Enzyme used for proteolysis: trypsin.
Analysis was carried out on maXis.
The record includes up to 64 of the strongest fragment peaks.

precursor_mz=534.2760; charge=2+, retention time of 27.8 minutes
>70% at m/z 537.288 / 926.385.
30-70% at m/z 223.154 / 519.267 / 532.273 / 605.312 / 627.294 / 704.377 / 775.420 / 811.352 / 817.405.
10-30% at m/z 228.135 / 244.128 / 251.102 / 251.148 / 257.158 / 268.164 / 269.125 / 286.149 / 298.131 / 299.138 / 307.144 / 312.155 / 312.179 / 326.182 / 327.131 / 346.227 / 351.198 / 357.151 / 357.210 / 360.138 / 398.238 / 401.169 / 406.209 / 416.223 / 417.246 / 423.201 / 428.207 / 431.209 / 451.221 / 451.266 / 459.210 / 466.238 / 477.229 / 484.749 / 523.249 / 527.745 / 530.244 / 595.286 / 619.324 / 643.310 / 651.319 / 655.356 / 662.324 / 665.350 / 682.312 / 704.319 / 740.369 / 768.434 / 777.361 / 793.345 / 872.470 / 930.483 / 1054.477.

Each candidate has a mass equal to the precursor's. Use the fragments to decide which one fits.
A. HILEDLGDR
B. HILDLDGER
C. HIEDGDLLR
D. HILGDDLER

Choice D, HILGDDLER. Ion types: b and y; matched: 4 for A, 4 for B, 3 for C and 7 for D.

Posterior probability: 0.99
Peak identities: a2 = 223.154, b2 = 251.148, y2-H2O = 286.149, b3-H2O = 346.227, internal LGDD = 401.169, y3 = 417.246, y4 = 532.273, b6 = 651.319, y6 = 704.319, y7 = 817.405, y8 = 930.483